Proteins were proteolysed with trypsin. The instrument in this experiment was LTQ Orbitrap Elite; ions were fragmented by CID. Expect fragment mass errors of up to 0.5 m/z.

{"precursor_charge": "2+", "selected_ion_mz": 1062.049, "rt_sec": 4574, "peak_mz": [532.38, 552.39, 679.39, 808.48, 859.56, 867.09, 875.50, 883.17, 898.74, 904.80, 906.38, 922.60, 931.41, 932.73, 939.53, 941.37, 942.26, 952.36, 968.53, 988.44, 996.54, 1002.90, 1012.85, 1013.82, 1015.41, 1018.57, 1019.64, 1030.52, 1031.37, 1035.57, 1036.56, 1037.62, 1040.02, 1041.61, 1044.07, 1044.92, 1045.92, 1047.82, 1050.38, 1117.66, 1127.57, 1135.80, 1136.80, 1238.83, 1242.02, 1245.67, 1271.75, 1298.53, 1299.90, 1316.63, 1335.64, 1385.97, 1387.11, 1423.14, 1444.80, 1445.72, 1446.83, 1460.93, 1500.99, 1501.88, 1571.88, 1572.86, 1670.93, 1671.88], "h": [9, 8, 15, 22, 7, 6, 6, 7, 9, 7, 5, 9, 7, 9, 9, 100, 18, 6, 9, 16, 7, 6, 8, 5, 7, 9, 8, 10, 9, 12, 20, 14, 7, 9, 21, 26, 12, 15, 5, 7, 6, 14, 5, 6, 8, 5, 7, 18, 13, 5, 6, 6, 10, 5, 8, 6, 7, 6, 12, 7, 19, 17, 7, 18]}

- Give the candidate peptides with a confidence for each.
  ELPIVADSYVDLEFGTGAVK
How sure: 0.99

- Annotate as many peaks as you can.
  532.38 [y6] | 552.39 [b5] | 679.39 [y7] | 808.48 [y8] | 941.37 [y18^2] | 988.44 [b9] | 1018.57 [y10-18] | 1036.56 [y10] | 1037.62 [y10+i] | 1117.66 [y11-18] | 1135.80 [y11] | 1136.80 [y11+i] | 1298.53 [y12] | 1444.80 [b13] | 1445.72 [b13+i] | 1500.99 [y14] | 1501.88 [y14+i] | 1571.88 [y15] | 1572.86 [y15+i] | 1670.93 [y16]

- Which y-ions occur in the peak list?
  y6, y7, y8, y10, y11, y12, y14, y15, y16 and y18.

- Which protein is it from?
  Valine--tRNA ligase (valS, A0AAX3GZF8), residues 257 to 276 (other genes whose proteins hold it: 1).

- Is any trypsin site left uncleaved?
  Missed sites: 0.